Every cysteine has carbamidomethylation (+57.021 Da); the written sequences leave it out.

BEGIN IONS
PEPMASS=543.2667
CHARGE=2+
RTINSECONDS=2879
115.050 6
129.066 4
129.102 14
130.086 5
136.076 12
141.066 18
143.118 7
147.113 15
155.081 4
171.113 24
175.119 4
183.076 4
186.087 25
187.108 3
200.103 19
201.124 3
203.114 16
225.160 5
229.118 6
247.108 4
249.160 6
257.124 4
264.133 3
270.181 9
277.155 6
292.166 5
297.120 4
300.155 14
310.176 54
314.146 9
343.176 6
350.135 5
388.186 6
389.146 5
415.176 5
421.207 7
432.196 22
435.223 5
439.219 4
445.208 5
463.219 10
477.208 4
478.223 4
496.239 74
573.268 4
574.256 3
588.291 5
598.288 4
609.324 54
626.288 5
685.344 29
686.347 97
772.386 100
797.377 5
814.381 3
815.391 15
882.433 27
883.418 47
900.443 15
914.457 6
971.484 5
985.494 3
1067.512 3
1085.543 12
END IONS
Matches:
  GGAQYIGEYK	99%
Elemental formula: C49H72N12O16
Monoisotopic mass: 1084.5189 Da
Explained intensity: 64%
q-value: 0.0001
Precursor neutral mass: 1084.519 Da
Peak labels: 115.050 is b2; 129.066 is internal GA; 129.102 is y1-H2O; 130.086 is y1-NH3; 136.076 is imm. Y; 143.118 is internal IG-CO; 147.113 is y1; 171.113 is internal IG; 186.087 is b3; 200.103 is internal AQ; 249.160 is internal YI-CO; 257.124 is internal GAQ; 277.155 is internal YI; 292.166 is y2-H2O; 297.120 is b4-NH3; 300.155 is internal IGE; 310.176 is y2; 314.146 is b4; 350.135 is internal GEY; 421.207 is y3-H2O; 439.219 is y3; 463.219 is internal YIGE; 477.208 is b5; 496.239 is y4; 573.268 is b6-NH3; 609.324 is y5; 772.386 is y6; 882.433 is y7-H2O; 883.418 is y7-NH3; 900.443 is y7; 971.484 is y8

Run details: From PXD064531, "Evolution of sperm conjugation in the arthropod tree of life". Experimental condition: organism: Cuerna striata; material: spermatostyles (pooled from several males); extract: SDS-PAGE gel slice, in-gel tryptic digest; fraction: gel slice 3. The sample was digested using trypsin. Run on Orbitrap Fusion Lumos.